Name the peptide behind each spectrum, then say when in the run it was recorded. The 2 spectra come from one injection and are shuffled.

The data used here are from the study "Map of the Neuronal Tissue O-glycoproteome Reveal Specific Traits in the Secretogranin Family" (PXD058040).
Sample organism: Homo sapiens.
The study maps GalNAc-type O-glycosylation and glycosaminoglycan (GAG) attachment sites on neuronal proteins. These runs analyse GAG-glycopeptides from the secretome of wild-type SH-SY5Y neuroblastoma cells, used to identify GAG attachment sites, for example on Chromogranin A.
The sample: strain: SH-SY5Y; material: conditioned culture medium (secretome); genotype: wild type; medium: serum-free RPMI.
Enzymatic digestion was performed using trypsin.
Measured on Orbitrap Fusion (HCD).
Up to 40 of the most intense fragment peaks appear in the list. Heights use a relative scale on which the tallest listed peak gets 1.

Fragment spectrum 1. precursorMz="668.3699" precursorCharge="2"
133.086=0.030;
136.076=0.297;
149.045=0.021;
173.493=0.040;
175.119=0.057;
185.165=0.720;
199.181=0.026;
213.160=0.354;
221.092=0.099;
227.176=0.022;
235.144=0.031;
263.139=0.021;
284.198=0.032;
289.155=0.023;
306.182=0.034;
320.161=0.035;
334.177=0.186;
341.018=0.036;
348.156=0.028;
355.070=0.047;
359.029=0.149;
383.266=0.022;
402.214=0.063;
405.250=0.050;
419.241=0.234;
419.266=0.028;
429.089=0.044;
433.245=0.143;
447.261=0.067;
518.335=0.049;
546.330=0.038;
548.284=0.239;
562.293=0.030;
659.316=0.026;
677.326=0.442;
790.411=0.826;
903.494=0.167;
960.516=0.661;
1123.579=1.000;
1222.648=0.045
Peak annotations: y1+ +R = 175.119 | y3+ +PF = 419.241 | y4+ +E = 548.284 | y5+ +E = 677.326 | y6+ +L = 790.411 | y7+ +I = 903.494 | y8+ +G = 960.516 | y9+ +Y = 1123.579 | y9++ = 562.293 | y10+ +V = 1222.648 | b2+ +LV = 213.160 | b4+ +YG = 433.245 | b5+ +I = 546.330 | y3-NH3+ = 402.214 | y5-H2O+ = 659.316 | a2+ = 185.165 | a4+ = 405.250 | a5+ = 518.335 | int. IL-CO = 199.181 | int. YG = 221.092 | int. IL = 227.176 | int. VY-CO = 235.144 | int. VY = 263.139 | int. GIL = 284.198 | int. VYG = 320.161 | int. YGI = 334.177 | int. YGIL = 447.261 | imm Y = 136.076
Proposed sequence: LVYGILEEPFR
How sure: very strong
Lower-ranked matches: none
RT (min): 56.2

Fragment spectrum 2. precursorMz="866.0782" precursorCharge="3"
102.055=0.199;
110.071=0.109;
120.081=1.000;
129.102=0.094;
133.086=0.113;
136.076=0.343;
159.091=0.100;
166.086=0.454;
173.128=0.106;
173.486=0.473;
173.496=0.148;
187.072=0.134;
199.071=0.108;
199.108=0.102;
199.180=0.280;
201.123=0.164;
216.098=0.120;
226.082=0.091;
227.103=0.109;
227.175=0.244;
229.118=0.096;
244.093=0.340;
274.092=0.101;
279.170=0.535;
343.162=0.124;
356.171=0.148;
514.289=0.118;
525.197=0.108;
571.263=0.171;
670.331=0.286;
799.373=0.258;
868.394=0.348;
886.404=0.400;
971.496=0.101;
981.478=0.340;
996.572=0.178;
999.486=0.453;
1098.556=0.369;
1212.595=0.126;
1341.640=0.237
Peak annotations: y1+ +F = 166.086 | y2+ +L = 279.170 | b3+ +FAH = 356.171 | b5+ +TN = 571.263 | b6+ +V = 670.331 | b7+ +E = 799.373 | b8+ +S = 886.404 | b9+ +L = 999.486 | b10+ +V = 1098.556 | b11+ +N = 1212.595 | b12+ +E = 1341.640 | b8-H2O+ = 868.394 | b9-H2O+ = 981.478 | a9+ = 971.496 | int. SL-CO = 173.128 | int. GE = 187.072 | int. II-CO = 199.180 | int. SL = 201.123 | int. TN = 216.098 | int. NE-H2O = 226.082 | int. II = 227.175 | int. VE = 229.118 | int. NE = 244.093 | int. NVE = 343.162 | imm E = 102.055 | imm H = 110.071 | imm F = 120.081 | imm Y = 136.076
Proposed sequence: FAHTNVESLVNEYDDNGEGIILF
How sure: very strong
Lower-ranked matches: none
RT (min): 67.3